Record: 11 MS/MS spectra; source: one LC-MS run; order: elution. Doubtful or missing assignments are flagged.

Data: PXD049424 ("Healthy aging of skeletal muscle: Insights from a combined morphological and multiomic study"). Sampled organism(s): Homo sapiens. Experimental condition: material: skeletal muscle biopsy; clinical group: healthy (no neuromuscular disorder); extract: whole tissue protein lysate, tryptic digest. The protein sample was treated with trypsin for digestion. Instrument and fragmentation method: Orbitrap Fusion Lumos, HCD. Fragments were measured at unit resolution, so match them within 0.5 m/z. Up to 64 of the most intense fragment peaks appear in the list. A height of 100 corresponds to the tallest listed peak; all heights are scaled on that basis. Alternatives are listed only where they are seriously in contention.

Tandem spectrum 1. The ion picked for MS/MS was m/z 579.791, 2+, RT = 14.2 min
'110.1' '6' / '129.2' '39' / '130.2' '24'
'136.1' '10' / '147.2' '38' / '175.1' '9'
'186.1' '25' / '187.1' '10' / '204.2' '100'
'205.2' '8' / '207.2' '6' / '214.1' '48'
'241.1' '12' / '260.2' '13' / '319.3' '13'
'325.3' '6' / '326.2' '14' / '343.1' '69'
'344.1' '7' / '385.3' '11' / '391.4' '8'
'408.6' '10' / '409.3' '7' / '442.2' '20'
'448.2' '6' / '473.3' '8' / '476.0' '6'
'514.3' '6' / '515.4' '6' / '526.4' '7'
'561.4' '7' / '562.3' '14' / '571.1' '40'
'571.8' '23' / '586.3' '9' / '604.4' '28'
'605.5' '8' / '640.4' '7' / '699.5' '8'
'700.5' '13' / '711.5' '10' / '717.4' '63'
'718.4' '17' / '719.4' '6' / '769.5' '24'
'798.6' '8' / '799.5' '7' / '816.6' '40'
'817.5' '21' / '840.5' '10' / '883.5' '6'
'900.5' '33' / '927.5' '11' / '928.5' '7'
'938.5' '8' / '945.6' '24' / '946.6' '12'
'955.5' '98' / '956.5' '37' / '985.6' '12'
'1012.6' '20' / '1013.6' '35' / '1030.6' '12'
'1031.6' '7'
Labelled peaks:
129.2 y1-H2O
147.2 y1
186.1 a2
204.2 y2
214.1 b2
319.3 y3
325.3 b3-H2O
326.2 b3-NH3
343.1 b3
442.2 b4
448.2 y4
473.3 y8++
571.1 precursor-H2O++
586.3 y5-H2O
604.4 y5
605.5 y5 13C
699.5 y6-H2O
711.5 b6
717.4 y6
718.4 y6 13C
798.6 y7-H2O
816.6 y7
817.5 y7 13C
840.5 b7
927.5 y8-H2O or a8
938.5 b8-NH3
945.6 y8
946.6 y8 13C
955.5 b8
956.5 b8 13C
1012.6 b9
Putative peptide: [+27.9949]-GQEVIREDGK [90%]
PTMs: formylation on the N-terminus | Molecular formula: C47H79N15O19 | Backbone bonds with an ion: 8 of 9 | Protein's organism: Homo sapiens

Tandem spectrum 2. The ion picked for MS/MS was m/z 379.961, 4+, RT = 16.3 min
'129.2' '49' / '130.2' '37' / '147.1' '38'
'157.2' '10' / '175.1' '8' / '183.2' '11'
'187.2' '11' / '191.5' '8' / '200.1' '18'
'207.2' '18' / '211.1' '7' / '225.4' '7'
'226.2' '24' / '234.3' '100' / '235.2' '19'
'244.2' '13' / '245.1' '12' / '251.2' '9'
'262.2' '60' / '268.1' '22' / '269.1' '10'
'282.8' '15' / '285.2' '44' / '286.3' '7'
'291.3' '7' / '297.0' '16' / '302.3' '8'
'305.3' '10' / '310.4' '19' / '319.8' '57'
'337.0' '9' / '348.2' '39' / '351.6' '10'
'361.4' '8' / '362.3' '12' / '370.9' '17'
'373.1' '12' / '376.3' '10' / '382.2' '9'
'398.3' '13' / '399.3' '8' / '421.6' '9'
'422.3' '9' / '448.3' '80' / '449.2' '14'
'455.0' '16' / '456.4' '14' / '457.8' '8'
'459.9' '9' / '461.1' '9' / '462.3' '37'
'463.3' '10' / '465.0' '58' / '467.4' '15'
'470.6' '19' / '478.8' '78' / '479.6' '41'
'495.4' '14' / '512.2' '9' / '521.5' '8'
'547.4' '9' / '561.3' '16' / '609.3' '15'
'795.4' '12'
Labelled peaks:
129.2 a1 or y1-H2O
147.1 y1
244.2 y2-H2O
262.2 y2
285.2 b2
305.3 b5++
319.8 b8+++
382.2 b3
398.3 y7++
448.3 y4
449.2 y4 13C
455.0 y8++
478.8 b8++
495.4 b4
512.2 y9++
561.3 y5
609.3 b5
795.4 y7
Putative peptide: RKPLNID[-18.0106]HLGEDK [85%]; something else [15%]
PTMs: dehydration on D7 | Molecular formula: C66H109N21O20 | Backbone bonds with an ion: 9 of 12 | Protein's organism: Homo sapiens

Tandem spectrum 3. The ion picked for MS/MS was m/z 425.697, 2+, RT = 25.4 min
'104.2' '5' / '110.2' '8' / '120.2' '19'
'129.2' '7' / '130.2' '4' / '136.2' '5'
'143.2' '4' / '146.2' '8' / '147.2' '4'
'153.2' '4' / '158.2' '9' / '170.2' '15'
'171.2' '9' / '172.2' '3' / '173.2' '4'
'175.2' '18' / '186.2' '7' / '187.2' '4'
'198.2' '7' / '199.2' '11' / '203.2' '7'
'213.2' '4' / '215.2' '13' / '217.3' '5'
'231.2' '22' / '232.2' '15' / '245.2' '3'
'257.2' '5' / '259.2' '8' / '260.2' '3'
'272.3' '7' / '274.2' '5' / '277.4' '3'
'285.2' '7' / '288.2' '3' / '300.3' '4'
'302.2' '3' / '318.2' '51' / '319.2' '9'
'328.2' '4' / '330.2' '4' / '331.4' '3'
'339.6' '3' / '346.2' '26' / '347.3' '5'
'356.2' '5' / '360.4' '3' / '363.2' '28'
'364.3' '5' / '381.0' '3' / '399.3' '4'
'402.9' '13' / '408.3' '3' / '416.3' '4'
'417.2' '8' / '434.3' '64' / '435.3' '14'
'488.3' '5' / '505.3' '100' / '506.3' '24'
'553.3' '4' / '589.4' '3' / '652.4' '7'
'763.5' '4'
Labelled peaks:
104.2 M immonium
120.2 F immonium
158.2 y1-NH3
175.2 y1
199.2 b2
215.2 y2-NH3
232.2 y2
318.2 a3
328.2 b3-H2O
346.2 b3
363.2 y3
364.3 y3 13C
399.3 b4-H2O
434.3 y4
435.3 y4 13C
505.3 y5
506.3 y5 13C
652.4 y6
Putative peptide: D[-18.0106]TFAAMGR [55%]; DT[-18.0106]FAAMGR [35%]
Localization is not certain.
Protein's organism: Homo sapiens

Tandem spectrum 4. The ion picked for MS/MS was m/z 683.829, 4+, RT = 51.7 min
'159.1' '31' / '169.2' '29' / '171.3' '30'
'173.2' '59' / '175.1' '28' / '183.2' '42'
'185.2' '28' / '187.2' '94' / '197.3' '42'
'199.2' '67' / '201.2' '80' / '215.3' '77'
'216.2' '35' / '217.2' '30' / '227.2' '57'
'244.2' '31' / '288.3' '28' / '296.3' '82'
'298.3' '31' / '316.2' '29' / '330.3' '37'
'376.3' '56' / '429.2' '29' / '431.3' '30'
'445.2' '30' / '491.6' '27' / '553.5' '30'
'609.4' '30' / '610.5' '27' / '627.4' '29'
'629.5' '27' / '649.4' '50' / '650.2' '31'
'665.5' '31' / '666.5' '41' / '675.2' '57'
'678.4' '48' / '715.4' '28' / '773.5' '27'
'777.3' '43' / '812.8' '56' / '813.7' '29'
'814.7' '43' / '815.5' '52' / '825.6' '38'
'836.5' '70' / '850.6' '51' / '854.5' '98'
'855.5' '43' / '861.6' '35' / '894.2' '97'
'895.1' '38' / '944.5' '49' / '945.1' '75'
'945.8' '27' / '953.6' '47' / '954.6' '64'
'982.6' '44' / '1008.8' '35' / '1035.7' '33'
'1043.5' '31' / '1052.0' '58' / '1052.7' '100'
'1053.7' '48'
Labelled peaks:
159.1 W immonium
173.2 a2
175.1 y1
201.2 b2
376.3 y4
629.5 b6
850.6 y15++
854.5 y8
855.5 y8 13C
894.2 y16++
944.5 y17++
945.8 b9
982.6 y9
1008.8 y18++
1052.0 y19++
Putative peptide: VTLTDVSQTSASLMWEKPEHDGGSR selected as M+1 [85%]; something else [15%]
PTMs: none | Molecular formula: C115H183N33O42S | Backbone bonds with an ion: 10 of 24 | Protein's organism: Homo sapiens

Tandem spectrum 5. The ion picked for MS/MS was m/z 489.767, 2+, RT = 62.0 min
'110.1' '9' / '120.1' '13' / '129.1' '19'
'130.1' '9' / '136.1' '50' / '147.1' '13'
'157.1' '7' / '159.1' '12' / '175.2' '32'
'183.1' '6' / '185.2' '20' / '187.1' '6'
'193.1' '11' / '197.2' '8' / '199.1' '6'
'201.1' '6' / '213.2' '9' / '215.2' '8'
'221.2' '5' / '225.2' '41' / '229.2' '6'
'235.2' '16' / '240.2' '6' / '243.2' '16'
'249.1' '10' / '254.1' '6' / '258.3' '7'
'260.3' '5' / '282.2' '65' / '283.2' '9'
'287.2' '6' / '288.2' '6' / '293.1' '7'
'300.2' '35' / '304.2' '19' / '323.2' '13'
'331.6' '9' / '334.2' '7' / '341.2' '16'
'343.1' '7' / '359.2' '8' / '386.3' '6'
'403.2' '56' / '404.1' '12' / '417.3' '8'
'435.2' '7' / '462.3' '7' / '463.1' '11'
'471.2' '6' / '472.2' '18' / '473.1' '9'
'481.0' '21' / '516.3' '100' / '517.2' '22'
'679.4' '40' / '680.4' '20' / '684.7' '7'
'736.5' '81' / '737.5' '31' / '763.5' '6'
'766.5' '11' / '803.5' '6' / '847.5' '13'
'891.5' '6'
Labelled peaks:
136.1 Y immonium
157.1 y1-H2O
175.2 y1
215.2 a2
225.2 b2-H2O
243.2 b2
282.2 b3-H2O
287.2 y2-NH3
300.2 b3
304.2 y2
386.3 y3-NH3
403.2 y3
404.1 y3 13C
435.2 a4
463.1 b4
481.0 precursor-H2O++
516.3 y4
517.2 y4 13C
679.4 y5
680.4 y5 13C
736.5 y6
737.5 y6 13C
Putative peptide: [+27.9949]-ITGYIVER [85%]; something else [15%]
PTMs: formylation on the N-terminus | Molecular formula: C44H71N11O14 | Backbone bonds with an ion: 6 of 7 | Protein's organism: Homo sapiens

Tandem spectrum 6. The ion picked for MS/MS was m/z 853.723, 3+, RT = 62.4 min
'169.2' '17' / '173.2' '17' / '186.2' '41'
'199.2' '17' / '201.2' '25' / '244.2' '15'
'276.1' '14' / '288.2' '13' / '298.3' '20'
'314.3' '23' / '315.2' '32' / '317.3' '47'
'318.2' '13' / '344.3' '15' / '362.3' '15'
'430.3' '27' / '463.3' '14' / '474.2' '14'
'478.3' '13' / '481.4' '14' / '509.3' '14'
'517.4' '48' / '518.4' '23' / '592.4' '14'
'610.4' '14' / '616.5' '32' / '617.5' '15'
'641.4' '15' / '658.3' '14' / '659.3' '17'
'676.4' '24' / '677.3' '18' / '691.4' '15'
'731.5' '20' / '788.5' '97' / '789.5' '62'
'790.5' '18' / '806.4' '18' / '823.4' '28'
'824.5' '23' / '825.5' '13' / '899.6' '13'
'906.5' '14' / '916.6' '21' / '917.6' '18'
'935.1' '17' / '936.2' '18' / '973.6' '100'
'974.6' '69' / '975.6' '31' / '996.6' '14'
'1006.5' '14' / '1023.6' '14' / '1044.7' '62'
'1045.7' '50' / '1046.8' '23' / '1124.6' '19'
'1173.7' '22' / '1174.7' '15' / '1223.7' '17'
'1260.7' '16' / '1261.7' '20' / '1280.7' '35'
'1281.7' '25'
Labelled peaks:
169.2 b2-NH3
186.2 b2
315.2 b3
317.3 y3
430.3 y4
517.4 y5
616.5 y6
617.5 y6 13C
658.3 b6-H2O
659.3 b6-NH3
676.4 b6
731.5 y7
788.5 y8
789.5 y8 13C
806.4 b7-NH3
823.4 b7
899.6 y9-H2O
1006.5 b9-NH3
1023.6 b9
1261.7 y13
Putative peptide: ANEPTYFTVDC[+57.0215]SEAGQ[+0.9840]GDVSIGIK [55%]; ANEPTYFTVDC[+57.0215]SEAGQGDVSIGIK selected as M+1 [15%]; something else [30%]

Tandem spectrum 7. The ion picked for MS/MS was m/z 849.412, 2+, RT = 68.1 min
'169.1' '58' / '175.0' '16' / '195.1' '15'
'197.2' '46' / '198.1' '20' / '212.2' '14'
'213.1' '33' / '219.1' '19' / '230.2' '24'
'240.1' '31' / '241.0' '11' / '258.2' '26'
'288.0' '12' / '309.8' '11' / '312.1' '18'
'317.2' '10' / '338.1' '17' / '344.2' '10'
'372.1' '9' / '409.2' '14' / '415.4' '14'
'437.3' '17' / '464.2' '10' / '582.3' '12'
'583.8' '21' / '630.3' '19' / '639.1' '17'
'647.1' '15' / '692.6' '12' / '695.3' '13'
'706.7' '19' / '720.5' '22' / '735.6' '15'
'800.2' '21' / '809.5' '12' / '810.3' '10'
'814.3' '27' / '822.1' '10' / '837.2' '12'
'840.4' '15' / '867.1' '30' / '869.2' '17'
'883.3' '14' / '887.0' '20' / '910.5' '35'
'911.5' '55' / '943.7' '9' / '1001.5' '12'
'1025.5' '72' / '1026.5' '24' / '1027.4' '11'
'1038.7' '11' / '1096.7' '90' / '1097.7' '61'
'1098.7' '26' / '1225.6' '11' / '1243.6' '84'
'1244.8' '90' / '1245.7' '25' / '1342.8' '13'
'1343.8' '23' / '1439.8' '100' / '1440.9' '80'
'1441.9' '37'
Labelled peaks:
175.0 y1
230.2 a2
240.1 b2-H2O
258.2 b2
288.0 y2
338.1 b3-NH3
437.3 b4-NH3
582.3 y4
695.3 y5
720.5 y12++
809.5 y6
910.5 y7
1025.5 y8
1026.5 y8 13C
1096.7 y9
1097.7 y9 13C
1225.6 y10-H2O
1243.6 y10
1342.8 y11
1439.8 y12
1440.9 y12 13C
Putative peptide: QEPVFADTNIYMLR selected as M+1 [40%]; QEPVFADTN[+0.9840]IYMLR [25%]; Q[+0.9840]EPVFADTNIYMLR [15%]; something else [20%]

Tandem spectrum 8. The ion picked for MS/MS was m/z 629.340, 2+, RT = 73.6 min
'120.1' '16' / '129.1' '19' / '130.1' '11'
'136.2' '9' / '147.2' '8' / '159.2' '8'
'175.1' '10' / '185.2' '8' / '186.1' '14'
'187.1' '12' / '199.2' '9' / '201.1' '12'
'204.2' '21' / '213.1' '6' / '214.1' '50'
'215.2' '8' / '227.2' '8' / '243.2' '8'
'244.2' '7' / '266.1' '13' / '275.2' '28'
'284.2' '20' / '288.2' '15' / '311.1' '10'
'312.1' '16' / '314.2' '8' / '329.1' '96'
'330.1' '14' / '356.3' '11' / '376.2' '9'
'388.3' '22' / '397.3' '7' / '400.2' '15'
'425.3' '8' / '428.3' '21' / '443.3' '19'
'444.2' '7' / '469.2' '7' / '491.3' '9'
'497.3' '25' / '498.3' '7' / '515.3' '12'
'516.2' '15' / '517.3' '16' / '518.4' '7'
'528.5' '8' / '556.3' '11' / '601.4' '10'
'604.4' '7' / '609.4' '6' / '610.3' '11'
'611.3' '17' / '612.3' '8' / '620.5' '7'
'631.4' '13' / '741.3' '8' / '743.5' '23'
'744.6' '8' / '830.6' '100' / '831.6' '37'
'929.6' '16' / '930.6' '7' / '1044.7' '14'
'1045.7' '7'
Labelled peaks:
129.1 y1-H2O
147.2 y1
186.1 a2
204.2 y2
214.1 b2
275.2 y3
311.1 b3-H2O
312.1 b3-NH3
329.1 b3
388.3 y4
400.2 a4
428.3 b4
497.3 b5-H2O
515.3 b5
517.3 y5
518.4 y5 13C
610.3 b6-H2O
611.3 b6-NH3
612.3 b6-NH3 13C
620.5 precursor-H2O++
743.5 y7
744.6 y7 13C
830.6 y8
831.6 y8 13C
929.6 y9
930.6 y9 13C
1044.7 y10
1045.7 y10 13C
Putative peptide: [+27.9949]-GQDVSILEIAGK [85%]; something else [15%]
PTMs: formylation on the N-terminus | Molecular formula: C54H92N14O20 | Backbone bonds with an ion: 9 of 11 | Protein's organism: Homo sapiens

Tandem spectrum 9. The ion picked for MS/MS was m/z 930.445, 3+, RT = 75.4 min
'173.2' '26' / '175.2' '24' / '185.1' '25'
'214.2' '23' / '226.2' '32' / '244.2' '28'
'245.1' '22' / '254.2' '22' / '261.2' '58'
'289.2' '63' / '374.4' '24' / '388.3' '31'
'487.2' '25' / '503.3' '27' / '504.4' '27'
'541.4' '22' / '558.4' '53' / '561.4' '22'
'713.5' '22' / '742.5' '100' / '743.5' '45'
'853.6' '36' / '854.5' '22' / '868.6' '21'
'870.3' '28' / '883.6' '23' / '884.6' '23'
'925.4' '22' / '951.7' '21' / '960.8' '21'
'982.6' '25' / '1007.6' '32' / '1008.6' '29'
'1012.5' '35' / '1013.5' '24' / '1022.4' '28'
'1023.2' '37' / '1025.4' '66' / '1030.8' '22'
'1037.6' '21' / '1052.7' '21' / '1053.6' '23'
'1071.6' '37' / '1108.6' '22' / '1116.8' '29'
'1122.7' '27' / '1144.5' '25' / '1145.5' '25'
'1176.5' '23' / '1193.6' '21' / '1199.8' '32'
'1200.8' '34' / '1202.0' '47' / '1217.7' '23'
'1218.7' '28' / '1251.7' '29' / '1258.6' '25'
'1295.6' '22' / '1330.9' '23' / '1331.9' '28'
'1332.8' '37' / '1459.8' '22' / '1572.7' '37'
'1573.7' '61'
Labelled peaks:
244.2 y2-NH3
261.2 y2
289.2 b2
374.4 y3
388.3 b3
503.3 b4
504.4 y9++
541.4 y5-NH3
558.4 y5
742.5 y7
743.5 y7 13C
951.7 b16-H2O++
960.8 b16++
1007.6 y9
1012.5 b8
1013.5 b8 13C
1022.4 y18++
1116.8 b19++
1199.8 b21-H2O++ or y11-H2O
1202.0 y21++
1217.7 y11
1258.6 b10
1572.7 b13
Putative peptide: [+27.9949]-FIVDGWHEMDAENPLHQPSPSLNK [80%]; something else [20%]

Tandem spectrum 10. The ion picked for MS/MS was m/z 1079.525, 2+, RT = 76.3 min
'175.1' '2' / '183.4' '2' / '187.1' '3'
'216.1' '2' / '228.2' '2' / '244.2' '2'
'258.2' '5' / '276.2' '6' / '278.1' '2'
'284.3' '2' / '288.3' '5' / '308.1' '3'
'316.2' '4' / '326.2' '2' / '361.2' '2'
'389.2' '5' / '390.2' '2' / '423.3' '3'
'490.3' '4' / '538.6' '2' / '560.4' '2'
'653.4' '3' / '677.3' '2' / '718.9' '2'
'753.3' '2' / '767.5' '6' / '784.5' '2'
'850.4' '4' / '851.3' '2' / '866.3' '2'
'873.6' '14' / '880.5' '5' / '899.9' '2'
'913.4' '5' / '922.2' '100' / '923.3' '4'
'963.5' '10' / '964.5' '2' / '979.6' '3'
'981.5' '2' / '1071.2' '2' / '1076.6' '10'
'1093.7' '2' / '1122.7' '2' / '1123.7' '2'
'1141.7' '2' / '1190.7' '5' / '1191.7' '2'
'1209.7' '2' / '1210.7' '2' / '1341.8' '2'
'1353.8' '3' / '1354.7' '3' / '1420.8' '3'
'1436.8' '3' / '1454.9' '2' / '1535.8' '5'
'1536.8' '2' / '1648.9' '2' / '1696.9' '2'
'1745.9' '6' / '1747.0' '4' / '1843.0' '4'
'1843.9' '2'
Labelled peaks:
258.2 y2-H2O
276.2 y2
288.3 a2
316.2 b2
389.2 y3
490.3 y4
653.4 y5
767.5 y6
873.6 y16++
880.5 y7
922.2 y17++
1420.8 y13
1535.8 y14
1536.8 y14 13C
1745.9 y16
1747.0 y16 13C
1843.0 y17
1843.9 y17 13C
Putative peptide: WEPPLDD[-18.0106]GGSEIINYTLEK [55%]; WEPPLD[-18.0106]DGGSEIINYTLEK [20%]; WEPPLDDGGS[-18.0106]EIINYTLEK [10%]; something else [15%]
Localization is not certain.
Protein's organism: Homo sapiens

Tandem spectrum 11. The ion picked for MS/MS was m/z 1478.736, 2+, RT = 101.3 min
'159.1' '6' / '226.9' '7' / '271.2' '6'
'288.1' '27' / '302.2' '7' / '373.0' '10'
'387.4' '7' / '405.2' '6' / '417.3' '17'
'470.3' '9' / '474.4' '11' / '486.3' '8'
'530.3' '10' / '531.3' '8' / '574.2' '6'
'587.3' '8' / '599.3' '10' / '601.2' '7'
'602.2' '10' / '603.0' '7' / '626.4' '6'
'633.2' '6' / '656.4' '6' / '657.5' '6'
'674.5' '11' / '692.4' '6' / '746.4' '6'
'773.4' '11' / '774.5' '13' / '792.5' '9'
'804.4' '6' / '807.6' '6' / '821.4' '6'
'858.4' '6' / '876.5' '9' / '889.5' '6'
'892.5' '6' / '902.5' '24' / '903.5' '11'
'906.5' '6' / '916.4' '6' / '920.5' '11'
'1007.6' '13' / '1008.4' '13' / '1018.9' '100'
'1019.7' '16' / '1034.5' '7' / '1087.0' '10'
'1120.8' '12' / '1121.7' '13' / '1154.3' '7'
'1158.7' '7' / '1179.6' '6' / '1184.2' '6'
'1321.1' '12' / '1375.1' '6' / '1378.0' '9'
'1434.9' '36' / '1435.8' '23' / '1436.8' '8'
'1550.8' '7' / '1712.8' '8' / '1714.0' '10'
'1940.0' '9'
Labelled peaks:
159.1 W immonium
271.2 y2-NH3
288.1 y2
373.0 b4-H2O
417.3 y3
486.3 b5-H2O
530.3 y4
587.3 b6-H2O
773.4 b7-H2O
774.5 y6-H2O or b7-NH3
792.5 y6
889.5 y7-NH3
892.5 a8
902.5 b8-H2O
903.5 b8-H2O 13C
906.5 y7
920.5 b8
1007.6 y8
1018.9 y18++
1120.8 y9
1378.0 y12
1434.9 y13
1435.8 y13 13C
1550.8 a14
1712.8 y15
Putative peptide: FGVSLTWEPPEYDGGAEITNYVIELR selected as M+1 [90%]
PTMs: none | Molecular formula: C136H199N31O43 | Backbone bonds with an ion: 11 of 25 | Protein's organism: Homo sapiens